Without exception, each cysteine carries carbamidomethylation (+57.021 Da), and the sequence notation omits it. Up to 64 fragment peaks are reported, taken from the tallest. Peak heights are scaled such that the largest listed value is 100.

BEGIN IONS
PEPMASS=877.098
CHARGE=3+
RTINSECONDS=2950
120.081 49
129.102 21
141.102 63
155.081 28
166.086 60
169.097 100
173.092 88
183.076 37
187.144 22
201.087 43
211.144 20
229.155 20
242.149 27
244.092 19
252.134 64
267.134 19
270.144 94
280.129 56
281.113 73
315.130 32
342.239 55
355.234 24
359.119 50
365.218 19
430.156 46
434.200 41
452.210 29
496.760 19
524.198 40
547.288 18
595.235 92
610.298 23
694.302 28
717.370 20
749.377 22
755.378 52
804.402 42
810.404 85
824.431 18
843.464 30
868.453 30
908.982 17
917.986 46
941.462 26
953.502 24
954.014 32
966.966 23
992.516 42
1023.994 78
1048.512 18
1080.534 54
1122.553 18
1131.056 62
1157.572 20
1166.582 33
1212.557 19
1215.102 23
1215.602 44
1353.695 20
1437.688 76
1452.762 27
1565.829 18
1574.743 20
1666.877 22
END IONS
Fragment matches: {"Imm-F": 120.081, "int AP-CO": 141.102, "y1": 166.086, "int AP": 169.097, "a2": 173.092, "b2-H2O": 183.076, "b2": 201.087, "int GGE": 244.092, "a3": 270.144, "b3-H2O": 280.129, "y2": 281.113, "int AGGE": 315.130, "int GGED": 359.119, "b5-H2O": 452.210, "y5": 524.198, "y6": 595.235, "y7": 694.302, "y23 3+": 810.404, "y18 2+": 966.966, "y19 2+": 1023.994, "y20 2+": 1080.534, "y21-NH3 2+": 1122.553, "y21 2+": 1131.056, "y22-H2O 2+": 1157.572, "y22 2+": 1166.582, "y23 2+": 1215.102, "y23 2+ isotope": 1215.602, "y13": 1437.688, "y14": 1574.743}
Best match: EAPATINSASLHPEKEFLVAGGEDF, probability 99%
Mods: none
Calculated monoisotopic mass: 2628.2708 Da
Intensity explained: 60%
Protein match: Serine-threonine kinase receptor-associated protein (STRAP, Q9Y3F4)
Position in protein: 221-245
Protein's organism: Homo sapiens
Precursor neutral mass: 2628.272 Da
Stretches of unproven order: E1-A2, S8-L11, P13-L18, G21-E23

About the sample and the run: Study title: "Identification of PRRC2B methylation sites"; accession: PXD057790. Origin (species): Homo sapiens. The study asks whether arginines in the RG-rich regions of the human RNA-binding protein PRRC2B are methylated. HA-tagged PRRC2B was immunoprecipitated from transfected HEK 293T cells, digested with chymotrypsin and analysed by LC-MS/MS to map methylated arginines. Recorded for this sample: strain: HEK 293T; extract: chymotrypsin digest. Enzymatic digestion was performed using chymotrypsin. Tandem mass spectra were obtained on Q Exactive by means of HCD fragmentation.